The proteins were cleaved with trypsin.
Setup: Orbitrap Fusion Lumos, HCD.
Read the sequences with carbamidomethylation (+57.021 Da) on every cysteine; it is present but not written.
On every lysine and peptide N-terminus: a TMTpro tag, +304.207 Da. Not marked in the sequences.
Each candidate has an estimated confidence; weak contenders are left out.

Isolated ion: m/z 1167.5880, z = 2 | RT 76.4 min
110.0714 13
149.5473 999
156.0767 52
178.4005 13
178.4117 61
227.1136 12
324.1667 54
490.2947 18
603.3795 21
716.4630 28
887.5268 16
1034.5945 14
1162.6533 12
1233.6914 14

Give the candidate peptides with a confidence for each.
GQIIGNFQAFDEDTGLPAH, almost certain, 99%

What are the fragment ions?
110.0714 is Imm-H, 156.0767 is y1, 227.1136 is y2, 324.1667 is y3, 490.2947 is b2, 603.3795 is b3, 716.4630 is b4, 887.5268 is b6, 1034.5945 is b7, 1162.6533 is b8, 1233.6914 is b9

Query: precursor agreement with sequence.
Expected m/z 1167.5879; deviation +0.1 ppm.

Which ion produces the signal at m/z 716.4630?
The ion b4 accounts for m/z 716.4630: the first 4 residues (GQII), charge 1+.

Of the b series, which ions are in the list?
b2, b3, b4, b6, b7, b8 and b9.

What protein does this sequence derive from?
Desmoglein-2 (DSG2, Q14126), residues 407 to 425.